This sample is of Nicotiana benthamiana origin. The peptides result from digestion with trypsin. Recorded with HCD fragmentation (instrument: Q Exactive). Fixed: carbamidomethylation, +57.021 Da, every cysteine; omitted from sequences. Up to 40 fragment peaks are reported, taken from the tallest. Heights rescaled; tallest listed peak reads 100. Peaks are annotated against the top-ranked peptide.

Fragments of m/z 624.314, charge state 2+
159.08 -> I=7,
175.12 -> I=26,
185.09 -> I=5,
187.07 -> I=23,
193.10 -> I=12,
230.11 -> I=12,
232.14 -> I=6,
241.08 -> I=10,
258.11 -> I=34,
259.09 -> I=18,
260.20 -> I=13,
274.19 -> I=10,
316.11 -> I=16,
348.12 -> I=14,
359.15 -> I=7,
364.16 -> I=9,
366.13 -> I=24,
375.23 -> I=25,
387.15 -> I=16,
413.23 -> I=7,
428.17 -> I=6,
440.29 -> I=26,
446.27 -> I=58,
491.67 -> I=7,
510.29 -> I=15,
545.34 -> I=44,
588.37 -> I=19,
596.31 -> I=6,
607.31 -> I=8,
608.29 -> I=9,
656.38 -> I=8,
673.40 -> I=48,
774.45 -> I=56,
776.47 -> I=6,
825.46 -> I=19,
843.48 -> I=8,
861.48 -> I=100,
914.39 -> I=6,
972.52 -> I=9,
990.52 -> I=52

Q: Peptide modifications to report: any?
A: Nope.

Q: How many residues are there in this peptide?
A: 12 residues.

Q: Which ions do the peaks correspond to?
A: GE-CO internal 159.08, y1+ 175.12, GE internal 187.07, a3+ 230.11, EE-H2O internal 241.08, b3+ 258.11, EE internal 259.09, y2+ 274.19, GEE internal 316.11, a4+ 359.15, y3+ 375.23, b4+ 387.15, y4+ 446.27, y5+ 545.34, y6+ 673.40, y7+ 774.45, y8+ 861.48, y9-H2O+ 972.52, y9+ 990.52

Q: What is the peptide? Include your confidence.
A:
#1 AGEESTQVATVR: 99%

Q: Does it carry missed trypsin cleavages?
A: None were missed.

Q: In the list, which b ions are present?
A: b3 and b4.